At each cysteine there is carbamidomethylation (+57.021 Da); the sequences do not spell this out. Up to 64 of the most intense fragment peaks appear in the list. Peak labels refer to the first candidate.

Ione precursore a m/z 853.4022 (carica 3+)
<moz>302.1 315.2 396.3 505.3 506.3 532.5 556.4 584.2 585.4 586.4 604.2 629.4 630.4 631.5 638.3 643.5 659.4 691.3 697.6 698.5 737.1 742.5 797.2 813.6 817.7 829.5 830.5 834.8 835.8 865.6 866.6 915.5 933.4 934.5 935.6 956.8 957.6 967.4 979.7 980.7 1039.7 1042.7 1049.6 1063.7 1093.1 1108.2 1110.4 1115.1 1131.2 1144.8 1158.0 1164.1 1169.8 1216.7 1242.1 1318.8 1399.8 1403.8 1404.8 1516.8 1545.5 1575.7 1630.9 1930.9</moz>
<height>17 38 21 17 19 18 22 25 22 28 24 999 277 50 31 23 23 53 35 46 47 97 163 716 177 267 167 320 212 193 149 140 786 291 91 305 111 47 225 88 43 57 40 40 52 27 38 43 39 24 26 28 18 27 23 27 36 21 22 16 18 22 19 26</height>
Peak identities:
- y7, 629.4
- y8, 742.5
- y9, 829.5
- y16²⁺, 813.6
- b6, 691.3
- b8, 933.4
- b12, 1403.8
- b13, 1516.8
- b15²⁺, 865.6
- b22²⁺, 1164.1
- y14-H2O²⁺, 698.5
- b8-H2O, 915.5
- b17-H2O²⁺, 956.8
- y7 iso1, 630.4
- y9 iso1, 830.5
- b12 iso1, 1404.8
Leading candidate: M(+15.99)VDDDVEIPDEELNVSIPGAATGR (high, 90%)
Modified residues: oxidation on M1
Calculated mass: 2557.1854 Da
Precursor mass error: -0.2 ppm
Intensity explained: 58%
Bond coverage: 8 of 23
Observed mass: 2557.185 Da
Stretches of unproven order: M1-V6, E7-I8, P9-E12, N14-V15, P18-T22, G23-R24

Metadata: The sample was taken from Populus tremula x Populus alba. Sample details: strain: INRA 717-1B4; material: leaf; extract: chitin bead affinity pull-down, SDS-PAGE gel slice in-gel tryptic digest. Protease used: trypsin. What were the spectra measured on? LTQ Orbitrap Velos. Low-resolution MS/MS; allow 0.5 m/z on fragment masses.